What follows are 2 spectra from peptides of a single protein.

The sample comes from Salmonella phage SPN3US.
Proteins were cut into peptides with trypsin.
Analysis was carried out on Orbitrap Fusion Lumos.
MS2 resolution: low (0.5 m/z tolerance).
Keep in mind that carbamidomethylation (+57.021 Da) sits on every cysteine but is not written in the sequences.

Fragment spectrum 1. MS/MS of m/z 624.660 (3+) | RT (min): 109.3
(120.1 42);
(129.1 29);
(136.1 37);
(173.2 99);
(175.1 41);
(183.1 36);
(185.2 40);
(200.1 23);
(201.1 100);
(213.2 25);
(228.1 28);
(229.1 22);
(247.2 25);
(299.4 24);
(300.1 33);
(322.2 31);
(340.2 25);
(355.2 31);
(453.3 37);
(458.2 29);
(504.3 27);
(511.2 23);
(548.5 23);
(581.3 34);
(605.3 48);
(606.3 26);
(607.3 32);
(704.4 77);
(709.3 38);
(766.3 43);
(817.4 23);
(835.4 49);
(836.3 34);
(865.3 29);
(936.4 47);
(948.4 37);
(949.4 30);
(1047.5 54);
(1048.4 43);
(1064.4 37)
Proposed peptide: (+42.01)-PSIIQQVQAVEEWFR, probability 0.99
Matched peaks:
ion	m/z
immonium F	120.1
y1	175.1
y2	322.2
b3	340.2
b4	453.3
b9 2+	504.3
b5	581.3
b6	709.3
y5	766.3
y6	865.3
y7	936.4
y8	1064.4

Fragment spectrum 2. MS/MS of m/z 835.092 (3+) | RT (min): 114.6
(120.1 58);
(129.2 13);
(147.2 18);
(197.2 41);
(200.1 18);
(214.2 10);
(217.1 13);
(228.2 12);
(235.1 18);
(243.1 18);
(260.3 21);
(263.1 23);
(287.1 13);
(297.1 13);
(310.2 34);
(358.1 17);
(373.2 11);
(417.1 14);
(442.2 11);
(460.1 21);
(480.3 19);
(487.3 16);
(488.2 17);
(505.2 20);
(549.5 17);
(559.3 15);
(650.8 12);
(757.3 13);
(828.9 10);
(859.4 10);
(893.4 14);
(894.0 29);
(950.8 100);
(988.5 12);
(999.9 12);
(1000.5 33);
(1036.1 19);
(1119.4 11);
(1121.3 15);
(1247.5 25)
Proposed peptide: FDGNAVNICANDDLRDILNLLK, probability 0.99
Matched peaks:
ion	m/z
immonium F	120.1
y1-H2O	129.2
y1	147.2
a2	235.1
y2-NH3	243.1
y2	260.3
b2	263.1
y3	373.2
b4-NH3	417.1
y4	487.3
b5-NH3	488.2
b5	505.2
y9 2+	549.5
y13 2+	757.3
y15 2+	893.4
y16 2+	950.8
y17 2+	1000.5
y20 2+	1121.3

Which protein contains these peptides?
Uncharacterized protein (SPN3US_0228, G5DEX1).

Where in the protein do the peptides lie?
PSIIQQVQAVEEWFR (2-16), FDGNAVNICANDDLRDILNLLK (266-287).

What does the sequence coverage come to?
Together they cover 37 out of 289 residues (13%).